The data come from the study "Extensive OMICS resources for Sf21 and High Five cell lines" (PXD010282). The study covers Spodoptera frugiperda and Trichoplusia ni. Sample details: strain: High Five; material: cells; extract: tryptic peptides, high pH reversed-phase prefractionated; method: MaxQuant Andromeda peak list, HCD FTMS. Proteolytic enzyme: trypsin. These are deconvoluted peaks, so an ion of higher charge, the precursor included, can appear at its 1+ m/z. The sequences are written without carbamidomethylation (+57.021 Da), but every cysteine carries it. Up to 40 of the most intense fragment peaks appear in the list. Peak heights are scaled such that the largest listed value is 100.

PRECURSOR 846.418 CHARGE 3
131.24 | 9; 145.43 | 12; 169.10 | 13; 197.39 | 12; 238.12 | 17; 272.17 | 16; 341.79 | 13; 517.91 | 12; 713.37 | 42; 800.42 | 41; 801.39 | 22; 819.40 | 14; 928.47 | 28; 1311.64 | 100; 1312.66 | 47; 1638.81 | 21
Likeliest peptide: QEATSAAAAVPASAPASQQSPACLPR
P(correct): 0.90
Mods: only the fixed ones; Calculated mass: 2536.2340 Da; Intensity explained: 66%; Bond coverage: 7 of 25; From protein: Protein PRRC2C-like (LOC113493000, A0A7E5VE28); Organism: Trichoplusia ni; Order not shown by the fragments: Q1-A9, P11-A14, P15-Q18, P21-L24, P25-R26
Ion assignments:
169.10 → internal PA
272.17 → y2
713.37 → y6
800.42 → y7
801.39 → b9
819.40 → y16++
928.47 → y8
1311.64 → y12